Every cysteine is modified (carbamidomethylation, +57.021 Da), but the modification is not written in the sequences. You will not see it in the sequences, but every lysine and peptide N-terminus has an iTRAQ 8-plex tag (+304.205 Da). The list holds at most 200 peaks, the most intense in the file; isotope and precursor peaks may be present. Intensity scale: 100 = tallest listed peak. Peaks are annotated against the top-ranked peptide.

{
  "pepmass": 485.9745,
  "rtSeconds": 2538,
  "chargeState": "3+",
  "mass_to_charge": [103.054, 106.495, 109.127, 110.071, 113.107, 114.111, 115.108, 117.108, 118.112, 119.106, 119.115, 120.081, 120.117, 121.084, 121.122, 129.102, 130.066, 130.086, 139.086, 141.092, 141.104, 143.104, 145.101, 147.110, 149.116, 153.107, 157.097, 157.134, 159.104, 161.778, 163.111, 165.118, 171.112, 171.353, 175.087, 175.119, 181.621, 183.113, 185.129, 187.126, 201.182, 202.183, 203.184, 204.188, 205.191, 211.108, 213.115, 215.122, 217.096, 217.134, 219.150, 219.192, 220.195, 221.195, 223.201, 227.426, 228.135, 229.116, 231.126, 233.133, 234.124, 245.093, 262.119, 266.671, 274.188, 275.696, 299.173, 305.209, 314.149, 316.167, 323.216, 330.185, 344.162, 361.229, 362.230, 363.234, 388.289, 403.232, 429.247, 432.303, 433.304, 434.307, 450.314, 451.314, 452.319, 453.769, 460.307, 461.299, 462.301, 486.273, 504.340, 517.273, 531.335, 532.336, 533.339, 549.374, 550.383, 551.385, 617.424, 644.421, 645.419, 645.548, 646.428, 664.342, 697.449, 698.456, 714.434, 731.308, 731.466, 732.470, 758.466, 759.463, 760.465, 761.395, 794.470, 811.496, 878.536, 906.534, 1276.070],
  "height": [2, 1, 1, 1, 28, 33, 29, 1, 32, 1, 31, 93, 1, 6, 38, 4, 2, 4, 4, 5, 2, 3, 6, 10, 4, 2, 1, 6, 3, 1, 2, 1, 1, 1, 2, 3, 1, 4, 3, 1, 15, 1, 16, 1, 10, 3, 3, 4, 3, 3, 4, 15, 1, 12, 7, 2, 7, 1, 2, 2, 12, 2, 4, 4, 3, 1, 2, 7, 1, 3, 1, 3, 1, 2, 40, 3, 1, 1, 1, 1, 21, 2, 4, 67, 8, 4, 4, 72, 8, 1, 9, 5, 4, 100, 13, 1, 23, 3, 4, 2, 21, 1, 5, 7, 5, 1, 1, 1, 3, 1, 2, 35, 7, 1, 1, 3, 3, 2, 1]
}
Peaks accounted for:
m/z 532.336: b3
m/z 461.299: b2
m/z 451.314: y1
m/z 362.230: b1
m/z 121.122: reporter ion
m/z 759.463: b5
m/z 114.111: reporter ion
m/z 118.112: reporter ion
m/z 119.115: reporter ion
m/z 115.108: reporter ion
m/z 113.107: reporter ion
m/z 550.383: y2
m/z 433.304: a2
m/z 645.419: b4
m/z 533.339: b3 M+1
m/z 234.124: int. NF-28
m/z 504.340: a3
m/z 452.319: y1 M+1
m/z 462.301: b2 M+1
m/z 760.465: b5 M+1
m/z 228.135: int. IN
m/z 305.209: intact tag
m/z 157.134: int. AI-28
m/z 697.449: y3
m/z 646.428: b4 M+1
m/z 617.424: a4
m/z 262.119: int. NF
m/z 551.385: y2 M+1
m/z 878.536: a6
m/z 731.466: a5
m/z 363.234: b1 M+1
m/z 811.496: y4
m/z 185.129: int. AI
m/z 906.534: b6
m/z 434.307: a2 M+1
m/z 732.470: a5 M+1
m/z 120.117: reporter ion
m/z 117.108: reporter ion
m/z 171.112: int. VA
m/z 275.696: y2^2
m/z 794.470: y4-17
m/z 698.456: y3 M+1
m/z 119.106: reporter ion
Best candidate: GVAINFVK
Conf.: firm, 99%
Other contenders: nothing close
Elemental formula: C54[13C]14H114N16[15N]2O16
Theoretical neutral mass: 1454.9071 Da
Cleavages seen: 7 of 7
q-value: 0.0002
Neutral mass: 1454.902 Da
Order taken from the database: none

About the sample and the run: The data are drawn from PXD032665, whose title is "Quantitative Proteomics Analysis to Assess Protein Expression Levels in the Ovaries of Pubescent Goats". The material is from Capra hircus. Sample details: strain: Anhui white goat; material: ovary; itraq mix: prepubertal and pubertal ovaries. The proteins underwent trypsin digestion. What were the spectra measured on? Q Exactive HF.